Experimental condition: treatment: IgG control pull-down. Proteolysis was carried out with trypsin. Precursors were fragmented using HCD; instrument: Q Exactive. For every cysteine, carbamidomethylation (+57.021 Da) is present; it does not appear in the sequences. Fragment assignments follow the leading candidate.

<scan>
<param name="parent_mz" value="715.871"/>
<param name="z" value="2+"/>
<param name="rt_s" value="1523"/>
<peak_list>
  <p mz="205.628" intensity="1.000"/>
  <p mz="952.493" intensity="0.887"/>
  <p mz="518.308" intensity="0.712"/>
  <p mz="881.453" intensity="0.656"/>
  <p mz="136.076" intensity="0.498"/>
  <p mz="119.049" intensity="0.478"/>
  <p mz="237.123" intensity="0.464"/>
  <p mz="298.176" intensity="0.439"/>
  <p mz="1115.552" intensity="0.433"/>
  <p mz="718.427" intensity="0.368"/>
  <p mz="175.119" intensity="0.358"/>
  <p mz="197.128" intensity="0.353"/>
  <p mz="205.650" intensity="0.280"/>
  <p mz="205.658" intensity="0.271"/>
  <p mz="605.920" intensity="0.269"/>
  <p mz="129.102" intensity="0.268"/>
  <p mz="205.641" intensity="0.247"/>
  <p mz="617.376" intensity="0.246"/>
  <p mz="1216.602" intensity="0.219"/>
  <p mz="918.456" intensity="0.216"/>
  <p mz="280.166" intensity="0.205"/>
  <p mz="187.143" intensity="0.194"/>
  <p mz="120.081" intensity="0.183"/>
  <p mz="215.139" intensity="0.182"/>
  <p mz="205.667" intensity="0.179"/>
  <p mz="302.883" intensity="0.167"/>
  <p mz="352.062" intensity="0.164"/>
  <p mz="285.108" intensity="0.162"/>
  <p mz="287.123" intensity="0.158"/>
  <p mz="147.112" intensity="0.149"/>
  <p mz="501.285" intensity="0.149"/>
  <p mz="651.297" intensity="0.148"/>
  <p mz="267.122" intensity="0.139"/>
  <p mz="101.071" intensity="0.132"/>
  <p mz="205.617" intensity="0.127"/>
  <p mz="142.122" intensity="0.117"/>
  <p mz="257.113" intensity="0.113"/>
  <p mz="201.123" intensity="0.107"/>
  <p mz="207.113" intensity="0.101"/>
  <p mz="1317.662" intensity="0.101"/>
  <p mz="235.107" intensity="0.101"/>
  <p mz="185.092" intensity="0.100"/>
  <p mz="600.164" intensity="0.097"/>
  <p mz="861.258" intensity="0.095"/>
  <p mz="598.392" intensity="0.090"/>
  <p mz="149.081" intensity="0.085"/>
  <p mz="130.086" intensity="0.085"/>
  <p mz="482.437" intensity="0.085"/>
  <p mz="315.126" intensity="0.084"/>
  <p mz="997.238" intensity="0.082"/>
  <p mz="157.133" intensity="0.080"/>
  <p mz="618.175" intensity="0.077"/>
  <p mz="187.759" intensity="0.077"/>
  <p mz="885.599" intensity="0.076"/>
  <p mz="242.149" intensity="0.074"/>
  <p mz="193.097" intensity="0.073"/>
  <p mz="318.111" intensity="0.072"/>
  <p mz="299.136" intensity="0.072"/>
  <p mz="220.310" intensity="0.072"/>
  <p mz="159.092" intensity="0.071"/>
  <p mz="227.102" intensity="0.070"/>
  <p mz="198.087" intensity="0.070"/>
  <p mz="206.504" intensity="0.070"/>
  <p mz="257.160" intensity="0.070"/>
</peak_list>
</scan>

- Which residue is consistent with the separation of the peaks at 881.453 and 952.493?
  Observed 71.040, residue mass 71.037, matched to alanine (A).

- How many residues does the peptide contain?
  Its length is 12 residues.

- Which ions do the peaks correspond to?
  952.493 -> y8+ | 518.308 -> y4+ | 881.453 -> y7+ | 136.076 -> Y immonium | 298.176 -> b3-H2O+ | 1115.552 -> y9+ | 718.427 -> y6+ | 175.119 -> y1+ | 197.128 -> b2-H2O+ | 617.376 -> y5+ | 1216.602 -> y10+ | 187.143 -> a2+ | 120.081 -> F immonium | 215.139 -> b2+ | 501.285 -> y4-NH3+ | 201.123 -> internal-TV | 207.113 -> internal-YA-CO | 1317.662 -> y11+ | 235.107 -> internal-YA | 257.160 -> y2-NH3+

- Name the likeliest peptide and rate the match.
  LTTYAM(diox)TVPFVR, very likely, 90%

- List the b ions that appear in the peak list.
  b2.

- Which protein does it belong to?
  Trifunctional enzyme subunit alpha, mitochondrial (Hadha, Q8BMS1), residues 268 to 279.

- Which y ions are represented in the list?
  y1, y4, y5, y6, y7, y8, y9, y10 and y11.

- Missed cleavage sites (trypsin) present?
  Zero missed sites.